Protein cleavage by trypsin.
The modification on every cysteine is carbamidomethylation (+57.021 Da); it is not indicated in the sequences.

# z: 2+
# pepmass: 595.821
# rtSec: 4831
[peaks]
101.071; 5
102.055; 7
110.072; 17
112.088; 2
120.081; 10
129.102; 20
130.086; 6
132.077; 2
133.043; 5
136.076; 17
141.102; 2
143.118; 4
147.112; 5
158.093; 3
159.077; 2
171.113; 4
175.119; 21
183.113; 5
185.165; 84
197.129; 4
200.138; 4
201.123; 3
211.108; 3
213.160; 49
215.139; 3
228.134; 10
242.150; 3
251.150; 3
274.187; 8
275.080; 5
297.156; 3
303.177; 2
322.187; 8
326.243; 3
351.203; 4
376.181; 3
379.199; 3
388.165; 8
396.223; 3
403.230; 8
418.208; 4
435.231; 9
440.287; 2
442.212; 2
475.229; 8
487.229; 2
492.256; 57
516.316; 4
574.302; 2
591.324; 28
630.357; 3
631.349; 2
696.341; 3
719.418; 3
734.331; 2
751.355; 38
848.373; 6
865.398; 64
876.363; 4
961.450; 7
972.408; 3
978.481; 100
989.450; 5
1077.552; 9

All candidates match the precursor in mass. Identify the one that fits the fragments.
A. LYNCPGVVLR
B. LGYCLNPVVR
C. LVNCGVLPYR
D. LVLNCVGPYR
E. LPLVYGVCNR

Selected: D, LVLNCVGPYR.

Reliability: 99%
Interpreted peaks: immonium R-17 112.09, immonium C(cam) 133.04, immonium Y 136.08, y1-17 158.09, y1 175.12, a2 185.17, int(LN-28) 200.14, b2 213.16, int(LN) 228.13, int(NC) 275.08, b3 326.24, y6^2 376.18, int(LNC) 388.17, y3-17 418.21, y3 435.23, b4 440.29, y4-17 475.23, int(VLNC) 487.23, y4 492.26, y5-17 574.30, y5 591.32, y6-17 734.33, y6 751.36, y7-17 848.37, y7 865.40, y8-17 961.45, y8 978.48, y9 1077.55